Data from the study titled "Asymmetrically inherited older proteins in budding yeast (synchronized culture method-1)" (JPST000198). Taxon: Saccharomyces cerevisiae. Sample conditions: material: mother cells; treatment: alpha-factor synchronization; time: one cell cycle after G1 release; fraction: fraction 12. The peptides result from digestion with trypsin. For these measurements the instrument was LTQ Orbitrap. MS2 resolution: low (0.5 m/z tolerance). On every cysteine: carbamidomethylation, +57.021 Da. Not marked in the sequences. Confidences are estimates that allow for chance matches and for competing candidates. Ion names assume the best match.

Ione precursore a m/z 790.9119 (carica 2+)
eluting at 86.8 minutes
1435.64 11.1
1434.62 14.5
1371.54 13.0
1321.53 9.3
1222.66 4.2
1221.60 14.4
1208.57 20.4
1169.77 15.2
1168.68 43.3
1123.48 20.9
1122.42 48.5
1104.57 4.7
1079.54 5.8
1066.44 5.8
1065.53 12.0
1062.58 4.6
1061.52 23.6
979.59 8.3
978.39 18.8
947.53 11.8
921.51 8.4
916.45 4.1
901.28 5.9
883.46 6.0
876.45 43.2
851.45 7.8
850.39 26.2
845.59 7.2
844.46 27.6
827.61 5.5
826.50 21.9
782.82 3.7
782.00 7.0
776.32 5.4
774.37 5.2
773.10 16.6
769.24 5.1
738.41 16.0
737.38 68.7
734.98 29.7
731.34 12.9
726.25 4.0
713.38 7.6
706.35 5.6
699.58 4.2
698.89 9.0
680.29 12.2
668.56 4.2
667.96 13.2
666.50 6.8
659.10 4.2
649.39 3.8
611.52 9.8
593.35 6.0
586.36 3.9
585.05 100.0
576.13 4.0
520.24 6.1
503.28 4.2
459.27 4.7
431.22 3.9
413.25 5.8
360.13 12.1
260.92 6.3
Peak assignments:
520.24  y4
680.29  y5 +C
737.38  y6 +G
850.39  y7 +I
921.51  y8 +A
978.39  y9 +G
1065.53  y10 +S
1122.42  y11 +G
1221.60  y12 +V
611.52  y12++
667.96  y13++ +L
360.13  b3 +VFL
459.27  b4 +V
731.34  b8
844.46  b9 +I
1061.52  b11 +GC
1321.53  b13 +EM
1434.62  b14 +L
503.28  y4-NH3
1104.57  y11-H2O
713.38  b8-H2O
826.50  b9-H2O
883.46  b10-H2O
431.22  a4
782.00  precursor-H2O++
738.41  y6 isotope
827.61  b9-H2O isotope
845.59  b9 isotope
851.45  y7 isotope
1062.58  b11 isotope
1066.44  y10 isotope
1123.48  y11 isotope
1222.66  y12 isotope
1435.64  b14 isotope
Leading candidate: VFLVGSGAIGCEMLK (99%)
Bond coverage: 12 of 14 | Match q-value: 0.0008 | From protein: Ubiquitin-activating enzyme E1 1 (UBA1, P22515) | Observed mass: 1579.809 Da